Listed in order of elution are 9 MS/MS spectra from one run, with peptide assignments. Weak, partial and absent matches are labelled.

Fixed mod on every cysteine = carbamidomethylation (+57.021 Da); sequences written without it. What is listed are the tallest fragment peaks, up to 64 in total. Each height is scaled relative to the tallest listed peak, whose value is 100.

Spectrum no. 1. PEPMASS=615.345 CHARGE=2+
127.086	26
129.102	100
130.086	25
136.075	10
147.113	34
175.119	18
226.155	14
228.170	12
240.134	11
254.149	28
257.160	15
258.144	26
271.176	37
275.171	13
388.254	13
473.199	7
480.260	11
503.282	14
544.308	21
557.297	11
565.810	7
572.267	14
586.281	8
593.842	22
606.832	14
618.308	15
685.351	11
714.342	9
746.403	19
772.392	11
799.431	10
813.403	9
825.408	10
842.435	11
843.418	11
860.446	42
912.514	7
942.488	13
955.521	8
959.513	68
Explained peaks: 129.102 y1-H2O | 130.086 y1-NH3 | 147.113 y1 | 228.170 KV internal | 254.149 b2-NH3 | 257.160 y2-H2O | 258.144 y2-NH3 | 271.176 b2 | 275.171 y2 | 388.254 y3 | 473.199 NKDD internal | 480.260 y8++ | 503.282 y4 | 544.308 y9++ | 606.832 precursor-NH3++ | 618.308 y5 | 746.403 y6 | 825.408 b7-NH3 | 842.435 b7 | 843.418 y7-NH3 | 860.446 y7 | 942.488 y8-NH3 | 955.521 b8 | 959.513 y8
Possible sequences:
1. (+43.01)-VKVNKDDIQK, 98%

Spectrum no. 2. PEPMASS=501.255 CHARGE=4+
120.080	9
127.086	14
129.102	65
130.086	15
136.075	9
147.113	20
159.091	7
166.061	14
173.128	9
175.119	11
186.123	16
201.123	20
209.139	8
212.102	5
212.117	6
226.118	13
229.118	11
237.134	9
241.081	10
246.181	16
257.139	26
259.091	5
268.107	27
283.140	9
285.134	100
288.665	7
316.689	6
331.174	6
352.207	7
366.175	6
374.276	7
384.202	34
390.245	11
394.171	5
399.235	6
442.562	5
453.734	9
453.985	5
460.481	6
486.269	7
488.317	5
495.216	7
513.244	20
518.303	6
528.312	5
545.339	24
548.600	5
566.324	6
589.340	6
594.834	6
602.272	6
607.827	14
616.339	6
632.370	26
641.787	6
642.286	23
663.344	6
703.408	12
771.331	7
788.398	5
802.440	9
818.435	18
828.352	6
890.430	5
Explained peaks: 120.080 imm(F) | 129.102 y1-H2O | 130.086 y1-NH3 | 147.113 y1 | 186.123 GK internal | 201.123 VE-CO internal | 209.139 HV-CO internal | 229.118 VE internal | 237.134 HV internal | 241.081 EE-H2O internal | 246.181 y2 | 257.139 a2 | 259.091 EE internal | 285.134 b2 | 316.689 y6++ | 352.207 y7++ | 366.175 HVE internal | 374.276 y3 | 384.202 b3 | 399.235 GNKV internal | 486.269 y9-H2O++ | 488.317 y4 | 495.216 HVEE internal | 513.244 b4 | 528.312 y5-NH3 | 545.339 y5 | 607.827 y12-NH3++ | 616.339 y12++ | 632.370 y6 | 641.787 b11-NH3++ | 642.286 b5 | 703.408 y7 | 771.331 b6 | 818.435 y8 | 828.352 b7
Possible sequences:
1. FHVEEEGKGK(+43.01)DASGNKVK, 55%
2. FHVEEEGK(+43.01)GKDASGNKVK, 45%
These differ only in where the modification sits.

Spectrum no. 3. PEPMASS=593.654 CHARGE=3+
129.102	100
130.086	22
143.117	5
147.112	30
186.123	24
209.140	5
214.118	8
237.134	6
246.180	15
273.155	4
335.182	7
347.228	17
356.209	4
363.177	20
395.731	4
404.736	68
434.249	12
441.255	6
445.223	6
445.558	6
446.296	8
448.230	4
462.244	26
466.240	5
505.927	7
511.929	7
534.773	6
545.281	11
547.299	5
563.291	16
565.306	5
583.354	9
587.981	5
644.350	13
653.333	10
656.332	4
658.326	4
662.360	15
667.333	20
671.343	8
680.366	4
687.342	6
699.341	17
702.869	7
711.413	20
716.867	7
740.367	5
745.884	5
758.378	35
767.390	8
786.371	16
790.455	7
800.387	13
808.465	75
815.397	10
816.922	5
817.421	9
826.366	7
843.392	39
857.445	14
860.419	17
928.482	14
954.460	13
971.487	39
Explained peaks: 129.102 y1-H2O | 130.086 y1-NH3 | 147.112 y1 | 186.123 a2 | 209.140 HV-CO internal | 214.118 b2 | 237.134 HV internal | 246.180 y2 | 273.155 SGK internal | 347.228 y3 | 356.209 y7++ | 363.177 PGAH internal | 395.731 y8-H2O++ | 404.736 y8++ | 441.255 b4 | 446.296 y4 | 462.244 PGAHV internal | 534.773 b10++ | 563.291 PGAHVT internal | 583.354 y5 | 587.981 precursor-NH3+++ | 658.326 b13-H2O++ | 667.333 b13++ | 671.343 a6 | 699.341 b6 | 711.413 y7 | 716.867 b14++ | 758.378 b15-H2O++ | 767.390 b15++ | 786.371 b7 | 790.455 y8-H2O | 808.465 y8 | 815.397 a8 | 816.922 b16++ | 817.421 b16++ isotope | 826.366 b8-NH3 | 843.392 b8 | 954.460 b9-NH3 | 971.487 b9
Possible sequences:
1. (+43.01)-AVAREESGKPGAHVTVK, 99%

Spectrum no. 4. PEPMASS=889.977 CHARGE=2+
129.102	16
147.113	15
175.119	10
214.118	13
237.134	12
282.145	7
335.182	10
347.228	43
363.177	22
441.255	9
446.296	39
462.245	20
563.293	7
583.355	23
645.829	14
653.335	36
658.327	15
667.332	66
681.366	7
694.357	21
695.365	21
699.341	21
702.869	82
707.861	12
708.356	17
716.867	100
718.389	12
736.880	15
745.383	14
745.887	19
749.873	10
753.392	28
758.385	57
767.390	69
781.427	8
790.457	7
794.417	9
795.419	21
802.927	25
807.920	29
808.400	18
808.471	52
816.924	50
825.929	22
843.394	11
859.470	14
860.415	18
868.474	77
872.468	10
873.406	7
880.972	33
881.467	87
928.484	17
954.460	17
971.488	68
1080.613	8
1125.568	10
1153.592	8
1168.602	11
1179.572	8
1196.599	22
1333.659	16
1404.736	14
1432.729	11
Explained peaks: 129.102 y1-H2O | 147.113 y1 | 214.118 b2 | 237.134 HV internal | 347.228 y3 | 363.177 PGAH internal | 441.255 b4 | 446.296 y4 | 462.245 PGAHV internal | 563.293 PGAHVT internal | 583.355 y5 | 658.327 b13-H2O++ | 667.332 b13++ | 699.341 b6 | 707.861 b14-H2O++ | 708.356 b14-NH3++ | 716.867 b14++ | 758.385 b15-H2O++ | 767.390 b15++ | 790.457 y8-H2O | 807.920 b16-H2O++ | 808.471 y8 | 816.924 b16++ | 843.394 b8 | 880.972 precursor-H2O++ | 881.467 precursor-NH3++ | 954.460 b9-NH3 | 971.488 b9 | 1080.613 y11 | 1125.568 b11 | 1168.602 a12 | 1179.572 b12-NH3 | 1196.599 b12 | 1333.659 b13 | 1404.736 a14 | 1432.729 b14
Possible sequences:
1. (+43.01)-AVAREESGKPGAHVTVK, 99%

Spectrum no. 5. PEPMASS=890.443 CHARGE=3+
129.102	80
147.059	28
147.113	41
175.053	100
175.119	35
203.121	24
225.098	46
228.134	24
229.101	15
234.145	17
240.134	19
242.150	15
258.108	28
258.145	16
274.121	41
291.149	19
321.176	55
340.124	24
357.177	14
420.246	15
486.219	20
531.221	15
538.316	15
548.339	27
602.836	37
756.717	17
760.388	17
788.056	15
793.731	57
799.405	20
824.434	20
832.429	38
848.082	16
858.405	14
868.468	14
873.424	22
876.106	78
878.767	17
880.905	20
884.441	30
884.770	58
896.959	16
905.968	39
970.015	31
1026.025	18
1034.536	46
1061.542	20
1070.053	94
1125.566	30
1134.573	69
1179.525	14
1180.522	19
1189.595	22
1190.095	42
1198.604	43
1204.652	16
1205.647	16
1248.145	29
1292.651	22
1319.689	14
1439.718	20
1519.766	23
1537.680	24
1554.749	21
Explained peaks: 129.102 y1-H2O | 147.059 a1 | 147.113 y1 | 175.053 b1 | 228.134 VQ internal | 234.145 y2 | 240.134 EK-H2O internal | 258.108 QE internal | 258.145 EK internal | 274.121 b2 | 321.176 y3 | 357.177 VQE internal | 420.246 y4 | 531.221 b4 | 538.316 y9++ | 548.339 y5 | 602.836 y10++ | 756.717 y19+++ | 760.388 y13++ | 799.405 y20+++ | 824.434 y14++ | 832.429 y21+++ | 884.441 precursor-H2O+++ | 884.770 precursor-NH3+++ | 896.959 y15-H2O++ | 905.968 y15++ | 970.015 y16++ | 1026.025 y17-NH3++ | 1034.536 y17++ | 1061.542 y18-NH3++ | 1070.053 y18++ | 1134.573 y19++ | 1189.595 y20-H2O++ | 1190.095 y20-NH3++ | 1198.604 y20++ | 1204.652 y10 | 1205.647 y10 isotope | 1248.145 y21++ | 1319.689 y11 | 1519.766 y13
Possible sequences:
1. (+43.01)-MVQEAEKYKAEDEKQRDKVSSK, 99%

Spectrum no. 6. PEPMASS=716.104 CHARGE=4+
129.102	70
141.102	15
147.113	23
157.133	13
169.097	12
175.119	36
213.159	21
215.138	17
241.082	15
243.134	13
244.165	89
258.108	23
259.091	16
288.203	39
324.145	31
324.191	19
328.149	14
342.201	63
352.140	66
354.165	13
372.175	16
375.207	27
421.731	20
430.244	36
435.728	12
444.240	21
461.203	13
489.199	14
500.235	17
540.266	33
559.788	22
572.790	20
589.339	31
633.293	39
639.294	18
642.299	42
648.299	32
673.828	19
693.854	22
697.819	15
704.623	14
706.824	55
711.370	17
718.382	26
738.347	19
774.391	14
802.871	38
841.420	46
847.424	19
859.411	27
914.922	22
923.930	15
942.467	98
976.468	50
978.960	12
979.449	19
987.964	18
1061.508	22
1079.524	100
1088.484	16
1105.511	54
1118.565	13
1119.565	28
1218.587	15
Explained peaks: 129.102 b2++ | 147.113 y1 | 354.165 ELE-H2O internal | 372.175 ELE internal | 435.728 b7-NH3++ | 444.240 b7++ | 500.235 QELE internal | 572.790 b9++ | 589.339 y5 | 673.828 y11++ | 693.854 b11++ | 718.382 y6 | 738.347 y12++ | 774.391 b6 | 802.871 y13++ | 847.424 y7 | 859.411 y14++ | 914.922 y15-H2O++ | 923.930 y15++ | 976.468 y8 | 978.960 y16-H2O++ | 979.449 y16-NH3++ | 987.964 y16++ | 1088.484 y9-NH3 | 1105.511 y9 | 1218.587 y10
Possible sequences:
1. KKM(+15.99)QQNIQELEEQLEEEESARQK, 99%

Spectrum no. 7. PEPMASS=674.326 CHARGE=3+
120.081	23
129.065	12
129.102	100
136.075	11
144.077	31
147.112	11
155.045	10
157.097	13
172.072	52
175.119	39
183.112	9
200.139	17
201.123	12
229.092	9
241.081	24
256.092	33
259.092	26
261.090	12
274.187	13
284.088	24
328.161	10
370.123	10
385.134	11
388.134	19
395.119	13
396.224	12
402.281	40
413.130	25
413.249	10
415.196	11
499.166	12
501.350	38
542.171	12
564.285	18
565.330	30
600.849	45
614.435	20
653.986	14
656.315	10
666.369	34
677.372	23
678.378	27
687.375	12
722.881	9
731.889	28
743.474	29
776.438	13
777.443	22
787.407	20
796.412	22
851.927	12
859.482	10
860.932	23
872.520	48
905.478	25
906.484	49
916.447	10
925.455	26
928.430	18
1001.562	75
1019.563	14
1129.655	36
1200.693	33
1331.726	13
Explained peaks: 144.077 a1 | 172.072 b1 | 175.119 y1 | 200.139 AK internal | 241.081 EE-H2O internal | 259.092 EE internal | 261.090 EM internal | 274.187 y2 | 284.088 b2-NH3 | 370.123 EEE-H2O internal | 388.134 EEE internal | 402.281 y3 | 413.130 b3-NH3 | 501.350 y4 | 542.171 b4-NH3 | 565.330 y9++ | 600.849 y10++ | 614.435 y5 | 666.369 y11++ | 722.881 y12-H2O++ | 731.889 y12++ | 743.474 y6 | 787.407 y13-H2O++ | 796.412 y13++ | 851.927 y14-H2O++ | 860.932 y14++ | 872.520 y7 | 916.447 y15-H2O++ | 925.455 y15++ | 1001.562 y8 | 1129.655 y9 | 1200.693 y10 | 1331.726 y11
Possible sequences:
1. (+43.01)-QEEEMMAKEEELVKVR, 99%

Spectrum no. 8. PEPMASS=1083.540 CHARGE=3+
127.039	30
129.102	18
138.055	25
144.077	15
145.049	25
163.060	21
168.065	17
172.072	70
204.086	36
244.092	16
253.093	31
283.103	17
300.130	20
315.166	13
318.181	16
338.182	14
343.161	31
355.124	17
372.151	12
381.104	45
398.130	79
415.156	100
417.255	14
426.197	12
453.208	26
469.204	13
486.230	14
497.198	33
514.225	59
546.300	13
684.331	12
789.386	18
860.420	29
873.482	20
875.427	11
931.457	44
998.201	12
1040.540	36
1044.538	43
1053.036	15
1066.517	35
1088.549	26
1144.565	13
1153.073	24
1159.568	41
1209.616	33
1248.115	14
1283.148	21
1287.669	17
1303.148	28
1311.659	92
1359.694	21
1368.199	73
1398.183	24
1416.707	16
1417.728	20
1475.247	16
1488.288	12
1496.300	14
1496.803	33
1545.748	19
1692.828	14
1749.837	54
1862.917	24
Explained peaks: 129.102 y1-H2O | 144.077 a1 | 172.072 b1 | 244.092 QD internal | 283.103 b2-NH3 | 300.130 b2 | 318.181 LGF internal | 343.161 QDV internal | 398.130 b3-NH3 | 415.156 b3 | 417.255 y3 | 486.230 a4 | 497.198 b4-NH3 | 514.225 b4 | 546.300 y4 | 684.331 b6 | 789.386 y6 | 860.420 y7 | 875.427 y15++ | 931.457 y8 | 1044.538 y9 | 1053.036 y18++ | 1088.549 y19++ | 1144.565 b10 | 1153.073 y20++ | 1159.568 y10 | 1209.616 y21++ | 1283.148 y22++ | 1287.669 y11 | 1303.148 y23-NH3++ | 1311.659 y23++ | 1359.694 y24-NH3++ | 1368.199 y24++ | 1416.707 y12 | 1417.728 y25++ | 1475.247 y26++ | 1545.748 y13 | 1692.828 y14 | 1749.837 y15 | 1862.917 y16
Possible sequences:
1. (+43.01)-QQDVLGFLEANKIGFEEKDIAANEENRK, 99%

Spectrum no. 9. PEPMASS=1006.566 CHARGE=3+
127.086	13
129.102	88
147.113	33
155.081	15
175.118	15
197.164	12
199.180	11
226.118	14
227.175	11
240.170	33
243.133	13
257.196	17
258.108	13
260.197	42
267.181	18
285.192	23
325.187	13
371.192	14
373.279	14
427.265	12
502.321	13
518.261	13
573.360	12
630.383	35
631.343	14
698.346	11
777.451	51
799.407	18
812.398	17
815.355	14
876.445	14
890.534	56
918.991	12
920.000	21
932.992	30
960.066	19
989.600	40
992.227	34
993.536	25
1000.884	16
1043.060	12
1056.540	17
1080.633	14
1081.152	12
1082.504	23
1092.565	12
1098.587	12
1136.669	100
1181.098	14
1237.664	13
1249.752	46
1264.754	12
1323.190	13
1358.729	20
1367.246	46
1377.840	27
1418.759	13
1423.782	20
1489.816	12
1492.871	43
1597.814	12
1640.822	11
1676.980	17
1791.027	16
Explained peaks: 129.102 y1-H2O | 147.113 y1 | 199.180 IL-CO internal | 227.175 IL internal | 243.133 EI internal | 257.196 a2 | 258.108 QE internal | 260.197 y2 | 267.181 b2-H2O | 285.192 b2 | 325.187 b3-NH3 | 371.192 GAEI internal | 373.279 y3 | 427.265 IKNA internal | 502.321 y4 | 573.360 y5 | 630.383 y6 | 698.346 b13-NH3++ | 777.451 y7 | 812.398 b15-NH3++ | 876.445 b16-NH3++ | 890.534 y8 | 932.992 b17-NH3++ | 960.066 y17++ | 989.600 y9 | 1000.884 precursor-NH3+++ | 1080.633 y19++ | 1082.504 b10-NH3 | 1136.669 y10 | 1249.752 y11 | 1323.190 b24++ | 1358.729 y25-NH3++ | 1367.246 y25++ | 1377.840 y12 | 1423.782 y26++ | 1492.871 y13 | 1640.822 b15 | 1676.980 y15 | 1791.027 y16
Possible sequences:
1. (+43.01)-KLGGSQEDQIKNAIDKLFVLFGAEILK, 99%

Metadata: organism=Homo sapiens. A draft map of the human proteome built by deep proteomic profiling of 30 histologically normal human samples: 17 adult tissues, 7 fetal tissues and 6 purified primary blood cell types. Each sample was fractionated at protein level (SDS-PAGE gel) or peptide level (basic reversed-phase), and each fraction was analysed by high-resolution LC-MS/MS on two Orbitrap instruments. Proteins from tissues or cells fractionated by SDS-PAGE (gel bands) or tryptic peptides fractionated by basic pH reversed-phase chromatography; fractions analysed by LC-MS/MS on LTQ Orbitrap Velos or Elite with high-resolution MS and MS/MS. Protease for the digest: trypsin. Fragment ions were generated by HCD.